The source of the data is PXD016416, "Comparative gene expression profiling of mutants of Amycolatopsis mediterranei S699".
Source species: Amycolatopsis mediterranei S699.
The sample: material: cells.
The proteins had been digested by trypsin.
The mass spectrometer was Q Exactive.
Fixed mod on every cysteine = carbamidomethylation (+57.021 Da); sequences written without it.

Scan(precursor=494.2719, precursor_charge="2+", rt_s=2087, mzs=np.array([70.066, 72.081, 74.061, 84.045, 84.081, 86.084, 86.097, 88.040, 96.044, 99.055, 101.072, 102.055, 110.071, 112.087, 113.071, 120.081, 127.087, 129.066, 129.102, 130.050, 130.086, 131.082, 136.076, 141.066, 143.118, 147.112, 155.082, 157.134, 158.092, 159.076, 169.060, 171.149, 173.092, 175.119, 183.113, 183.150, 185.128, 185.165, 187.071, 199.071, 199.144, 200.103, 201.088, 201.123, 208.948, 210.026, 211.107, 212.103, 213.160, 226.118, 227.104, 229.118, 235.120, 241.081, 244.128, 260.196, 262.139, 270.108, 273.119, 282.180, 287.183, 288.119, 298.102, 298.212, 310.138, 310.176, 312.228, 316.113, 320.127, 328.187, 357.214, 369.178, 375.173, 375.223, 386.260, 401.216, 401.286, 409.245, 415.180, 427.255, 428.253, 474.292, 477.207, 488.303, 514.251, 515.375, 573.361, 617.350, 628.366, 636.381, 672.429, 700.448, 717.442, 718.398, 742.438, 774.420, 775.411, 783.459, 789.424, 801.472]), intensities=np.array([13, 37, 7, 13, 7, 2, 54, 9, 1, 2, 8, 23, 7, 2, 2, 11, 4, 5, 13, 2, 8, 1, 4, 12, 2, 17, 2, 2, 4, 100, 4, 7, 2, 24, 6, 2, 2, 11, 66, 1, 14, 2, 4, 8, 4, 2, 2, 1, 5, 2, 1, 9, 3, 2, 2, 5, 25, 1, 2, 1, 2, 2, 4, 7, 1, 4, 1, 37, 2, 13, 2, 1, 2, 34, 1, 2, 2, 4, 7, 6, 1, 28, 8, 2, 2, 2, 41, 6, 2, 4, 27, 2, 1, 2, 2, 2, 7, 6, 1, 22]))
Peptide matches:
- DAEVVVLDK | 0.99
Monoisotopic mass: 986.5284 Da
Precursor mass error: +0.8 ppm
Intensity explained: 76%
Bonds covered: 7 of 8
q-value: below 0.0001
Protein: dTDP-glucose 4,6-dehydratase (RAM_05125, A0A9R0NS09)
Location: 30-38
Species: Amycolatopsis mediterranei
Order not shown by the fragments: D1-A2
Assignments: 159.08 a2, 187.07 b2, 86.10 immonium L/I, 573.36 y5, 316.11 b3, 72.08 immonium V, 375.22 y3, 474.29 y4, 672.43 y6, 262.14 y2, 102.06 immonium E, 801.47 y7, 147.11 y1, 199.14 int. VV, 328.19 int. EVV, 129.10 y1-H2O, 84.05 immonium E-H2O, 185.17 int. VL-CO, 88.04 a1, 229.12 int. EV, 130.09 y1-NH3, 201.12 int. EV-CO, 84.08 immonium K-NH3, 171.15 int. VV-CO, 415.18 b4, 298.21 int. VVV, 427.26 int. EVVV, 783.46 y7-H2O, 213.16 int. VL, 310.18 int. EVV-H2O, 169.06 b2-H2O, 201.09 int. AE, 298.10 b3-H2O, 244.13 y2-H2O, 173.09 int. AE-CO, 287.18 y5++, 288.12 a3, 211.11 int. EV-H2O, 514.25 b5, 357.21 y3-H2O, 312.23 int. VVL